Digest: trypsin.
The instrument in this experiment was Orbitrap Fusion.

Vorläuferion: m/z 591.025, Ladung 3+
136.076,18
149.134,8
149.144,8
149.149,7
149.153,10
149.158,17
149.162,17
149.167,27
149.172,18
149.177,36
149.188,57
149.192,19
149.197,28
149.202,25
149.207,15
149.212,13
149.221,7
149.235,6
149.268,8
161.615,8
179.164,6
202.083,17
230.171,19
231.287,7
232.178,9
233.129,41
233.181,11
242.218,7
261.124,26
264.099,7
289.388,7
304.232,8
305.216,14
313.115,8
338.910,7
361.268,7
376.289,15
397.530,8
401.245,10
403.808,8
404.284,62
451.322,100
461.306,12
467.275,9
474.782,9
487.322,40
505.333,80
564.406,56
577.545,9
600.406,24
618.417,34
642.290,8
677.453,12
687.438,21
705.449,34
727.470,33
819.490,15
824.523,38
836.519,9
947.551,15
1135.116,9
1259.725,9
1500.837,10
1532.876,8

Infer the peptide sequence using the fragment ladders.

Given a precursor m/z of 591.025 and a charge of 3+, the neutral mass equals 1770.053 Da.

The y-ion series, read from the C-terminus, with a start of 19.018 (water plus a proton):
y1 451.322: +432.304 = K(+304.21)
y2 564.406: +113.084 = L/I
y3 727.470: +163.064 = Y
y4 824.523: +97.053 = P
Last y ion to MH+: 946.54 = an open gap

For the b series, read from the N-terminus and start from a proton (1.007):
b1 404.284: +403.277 = V with the terminal +304.21
b2 505.333: +101.049 = T
b3 618.417: +113.084 = L/I
b4 705.449: +87.032 = S
b5 819.490: +114.041 = N
b6 947.551: +128.061 = Q

matched_peptide = [TMTpro]-VTLSNQPYIK[TMTpro]; calculated_mass = 1770.054 Da. The masses do not tell L from I, so that choice is not read from the ladders.

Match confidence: very high, 99%
Interpreted peaks:
  451.32 y1+
  505.33 b2+
  404.28 b1+
  564.41 y2+
  233.13 internal PY-CO
  487.32 b2-H2O+
  824.52 y4+
  705.45 b4+
  618.42 b3+
  727.47 y3+
  261.12 internal PY
  600.41 b3-H2O+
  687.44 b4-H2O+
  136.08 imm Y
  202.08 internal SN
  819.49 b5+
  947.55 b6+
  376.29 a1+
  305.22 tag ion
  677.45 a4+